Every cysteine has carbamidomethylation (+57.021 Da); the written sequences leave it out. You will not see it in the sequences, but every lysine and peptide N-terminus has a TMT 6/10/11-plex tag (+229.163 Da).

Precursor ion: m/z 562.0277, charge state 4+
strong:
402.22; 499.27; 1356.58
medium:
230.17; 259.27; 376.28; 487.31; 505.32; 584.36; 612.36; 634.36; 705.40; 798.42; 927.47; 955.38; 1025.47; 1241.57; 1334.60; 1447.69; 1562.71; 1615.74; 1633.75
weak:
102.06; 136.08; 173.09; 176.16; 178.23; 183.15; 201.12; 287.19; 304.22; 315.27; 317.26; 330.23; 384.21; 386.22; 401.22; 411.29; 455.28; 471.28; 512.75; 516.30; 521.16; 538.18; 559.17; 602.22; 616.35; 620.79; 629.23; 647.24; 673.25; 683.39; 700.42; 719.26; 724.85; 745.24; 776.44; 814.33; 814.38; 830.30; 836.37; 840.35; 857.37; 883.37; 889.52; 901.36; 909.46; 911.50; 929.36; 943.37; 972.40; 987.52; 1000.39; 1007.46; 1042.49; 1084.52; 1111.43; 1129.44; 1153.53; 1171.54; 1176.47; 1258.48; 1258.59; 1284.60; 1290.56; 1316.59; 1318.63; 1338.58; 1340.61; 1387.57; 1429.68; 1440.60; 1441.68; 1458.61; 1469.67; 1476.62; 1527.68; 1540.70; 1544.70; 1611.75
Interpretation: GDPIADLYEDIAAEEK and a calcium ion in place of two protons (+37.947 Da), position not fixed by the fragments
How sure: high, 90%
Organism: Bacillus subtilis; Neutral mass: 2244.082 Da
Explained peaks:
* 102.06 = imm. E
* 136.08 = imm. Y
* 230.17 = intact tag
* 287.19 = b1
* 376.28 = y1
* 384.21 = b2-18
* 402.22 = b2
* 471.28 = a3
* 487.31 = y2-18
* 499.27 = b3
* 505.32 = y2
* 512.75 = y7-18(2+)
* 559.17 = internal-LYED[Cation:Ca]
* 584.36 = a4
* 612.36 = b4
* 616.35 = y3-18
* 634.36 = y3
* 683.39 = b5
* 705.40 = y4
* 776.44 = y5
* 798.42 = b6
* 889.52 = y6
* 911.50 = b7
* 1025.47 = y7-17
* 1153.53 = y8-18
* 1171.54 = y8
* 1316.59 = y9-18
* 1334.60 = y9
* 1338.58 = b10-18
* 1356.58 = b10
* 1429.68 = y10-18
* 1441.68 = a11
* 1447.69 = y10
* 1469.67 = b11
* 1540.70 = b12
* 1544.70 = y11-18
* 1562.71 = y11
* 1611.75 = b13
* 1615.74 = y12-18
* 1633.75 = y12

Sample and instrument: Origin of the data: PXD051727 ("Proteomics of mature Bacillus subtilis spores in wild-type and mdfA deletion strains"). The sample comes from Bacillus subtilis PY79. Recorded for this sample: strain: PY79; material: mature spores; extract: high pH reversed-phase peptide fraction; fraction: 1. The peptides come from proteins digested with trypsin. The instrument in this experiment was Orbitrap Fusion.